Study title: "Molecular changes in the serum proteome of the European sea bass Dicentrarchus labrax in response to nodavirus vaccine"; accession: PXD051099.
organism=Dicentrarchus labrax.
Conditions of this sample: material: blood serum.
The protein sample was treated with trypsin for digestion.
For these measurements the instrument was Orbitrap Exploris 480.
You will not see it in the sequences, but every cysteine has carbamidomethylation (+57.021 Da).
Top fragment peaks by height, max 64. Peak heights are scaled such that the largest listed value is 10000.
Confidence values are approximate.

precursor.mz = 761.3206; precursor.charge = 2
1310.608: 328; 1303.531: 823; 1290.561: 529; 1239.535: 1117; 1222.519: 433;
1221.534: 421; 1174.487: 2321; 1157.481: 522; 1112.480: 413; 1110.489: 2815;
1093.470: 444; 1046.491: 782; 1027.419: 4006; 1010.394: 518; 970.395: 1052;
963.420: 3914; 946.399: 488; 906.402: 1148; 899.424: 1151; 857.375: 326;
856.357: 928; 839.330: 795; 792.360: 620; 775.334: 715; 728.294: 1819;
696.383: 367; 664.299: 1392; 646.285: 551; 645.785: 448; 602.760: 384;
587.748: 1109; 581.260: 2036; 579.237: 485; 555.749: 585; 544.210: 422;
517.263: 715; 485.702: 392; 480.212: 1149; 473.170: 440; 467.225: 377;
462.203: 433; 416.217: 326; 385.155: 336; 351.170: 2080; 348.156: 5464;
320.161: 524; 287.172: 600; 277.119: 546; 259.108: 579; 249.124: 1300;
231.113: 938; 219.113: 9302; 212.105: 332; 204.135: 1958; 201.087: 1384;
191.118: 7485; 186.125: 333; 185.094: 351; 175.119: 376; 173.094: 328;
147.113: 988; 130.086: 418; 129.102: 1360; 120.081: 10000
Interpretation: FAEFGNQM[Oxidation]TEM[Oxidation]GK (confidence 0.99)
Modifications: oxidation on M8 and oxidation on M11; Chemical formula: C64H96N16O23S2; Calculated monoisotopic mass: 1520.6276 Da; Precursor mass error: -0.6 ppm; Share of listed intensity explained: 86%; Protein match: Apolipoprotein C-I (apoc1, A0A8P4K6A5); Protein's organism: Dicentrarchus labrax; Residues the ladder does not order: F1-A2
Peak identities:
ion	m/z
Imm-F	120.081
b2	219.113
a2	191.118
b3	348.156
y9	1027.419
y9-CH4SO	963.420
y10-CH4SO	1110.489
y10	1174.487
y3	351.170
y5	581.260
y2	204.135
y6	728.294
y6-CH4SO	664.299
int AE	201.087
y1-H2O	129.102
int EF-CO	249.124
y4	480.212
y8-CH4SO	906.402
y11-CH4SO	1239.535
y10^2	587.748
y8	970.395
y1	147.113
y7	856.357
y11	1303.531
y7-NH3	839.330
y5-CH4SO	517.263
y7-CH4SO	792.360
y3-CH4SO	287.172
y10-CH4SO^2	555.749
int EF-H2O	259.108
int EF	277.119
a3	320.161
y9-NH3	1010.394
y10-NH3^2	579.237
y4-H2O	462.203
y1-NH3	130.086
y8^2	485.702
y2-H2O	186.125
int AE-CO	173.094
y4-CH4SO	416.217